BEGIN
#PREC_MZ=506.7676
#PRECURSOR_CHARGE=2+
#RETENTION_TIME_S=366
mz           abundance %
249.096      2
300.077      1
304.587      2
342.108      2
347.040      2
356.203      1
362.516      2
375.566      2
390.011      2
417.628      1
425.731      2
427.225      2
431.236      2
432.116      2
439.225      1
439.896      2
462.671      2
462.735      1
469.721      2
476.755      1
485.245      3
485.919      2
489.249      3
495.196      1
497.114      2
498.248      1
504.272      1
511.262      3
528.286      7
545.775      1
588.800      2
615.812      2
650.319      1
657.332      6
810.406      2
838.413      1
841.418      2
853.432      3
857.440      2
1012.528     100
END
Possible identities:
  AAGREPGGAAR (0.90)
Mods: none
Elemental formula: C40H69N17O14
Precursor mass error: -0.3 ppm
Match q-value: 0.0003
Source protein: Histidine--tRNA ligase (hisS, Q9A2P3)
Observed mass: 1011.521 Da
Residues the ladder does not order: A1-R4, G7-A10
Marked peaks:
- 431.236: y5
- 528.286: y6
- 657.332: y7
- 356.203: b4
- 485.245: b5
- 838.413: b10
- 511.262: y6-NH3
- 853.432: y9-NH3
- 462.735: y10-NH3^2
- 498.248: prec-NH3^2
- 1012.528: prec

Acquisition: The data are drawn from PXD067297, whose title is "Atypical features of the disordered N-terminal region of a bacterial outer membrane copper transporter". The origin of the sample is Caulobacter vibrioides NA1000. Recorded for this sample: strain: NA1000; medium: PYE. The peptides come from proteins digested with trypsin. Instrument | timsTOF Pro.